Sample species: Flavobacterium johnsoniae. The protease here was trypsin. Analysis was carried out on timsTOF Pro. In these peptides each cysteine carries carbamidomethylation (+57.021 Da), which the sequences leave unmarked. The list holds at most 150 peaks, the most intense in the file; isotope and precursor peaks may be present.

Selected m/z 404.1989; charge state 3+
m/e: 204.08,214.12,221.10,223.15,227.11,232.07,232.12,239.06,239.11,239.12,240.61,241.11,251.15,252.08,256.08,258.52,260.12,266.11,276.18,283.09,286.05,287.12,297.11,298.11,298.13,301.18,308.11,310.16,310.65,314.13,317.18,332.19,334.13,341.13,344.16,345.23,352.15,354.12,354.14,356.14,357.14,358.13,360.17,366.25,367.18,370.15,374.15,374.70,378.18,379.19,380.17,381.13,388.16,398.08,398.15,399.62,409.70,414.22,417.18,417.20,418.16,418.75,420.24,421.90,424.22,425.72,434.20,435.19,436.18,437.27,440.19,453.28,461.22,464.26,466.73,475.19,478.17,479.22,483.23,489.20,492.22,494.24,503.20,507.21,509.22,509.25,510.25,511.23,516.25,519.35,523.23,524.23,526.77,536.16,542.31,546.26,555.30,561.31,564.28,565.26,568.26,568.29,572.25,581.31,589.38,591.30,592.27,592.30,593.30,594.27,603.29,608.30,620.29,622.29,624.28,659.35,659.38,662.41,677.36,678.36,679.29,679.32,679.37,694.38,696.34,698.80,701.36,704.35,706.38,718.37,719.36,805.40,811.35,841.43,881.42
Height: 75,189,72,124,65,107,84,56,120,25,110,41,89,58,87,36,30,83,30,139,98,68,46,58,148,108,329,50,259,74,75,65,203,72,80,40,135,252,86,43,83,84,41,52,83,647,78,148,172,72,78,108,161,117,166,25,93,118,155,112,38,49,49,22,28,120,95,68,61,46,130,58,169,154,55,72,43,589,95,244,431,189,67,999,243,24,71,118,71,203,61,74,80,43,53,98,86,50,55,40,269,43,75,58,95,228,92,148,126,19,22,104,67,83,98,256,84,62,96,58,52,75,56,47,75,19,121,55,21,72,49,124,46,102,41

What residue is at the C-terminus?
K, lysine.

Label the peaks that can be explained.
b_2-H2O = 221.10, b_2 = 239.11, b_5^2 = 310.65, b_3-H2O = 352.15, y_3-H2O = 360.17, b_3 = 370.15, int. VNC = 374.15, y_3 = 378.18, b_7^2 = 417.20, int. HIVN = 464.26, y_4-NH3 = 475.19, a_4 = 479.22, b_4-H2O = 489.20, y_4 = 492.22, b_4 = 507.21, b_9-NH3^2 = 524.23, y_5 = 591.30, a_5 = 592.30, b_5 = 620.29, b_6-H2O = 701.36, y_7 = 841.43

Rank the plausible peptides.
HTMHIVNCAK
Conf.: firm

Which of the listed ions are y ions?
y3, y4, y5 and y7.

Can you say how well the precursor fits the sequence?
The expected m/z is 404.1988, making the error +0.2 ppm.

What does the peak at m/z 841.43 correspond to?
m/z 841.43 is assigned as y_7, that is, the last 7 residues (HIVNCAK), charge 1+.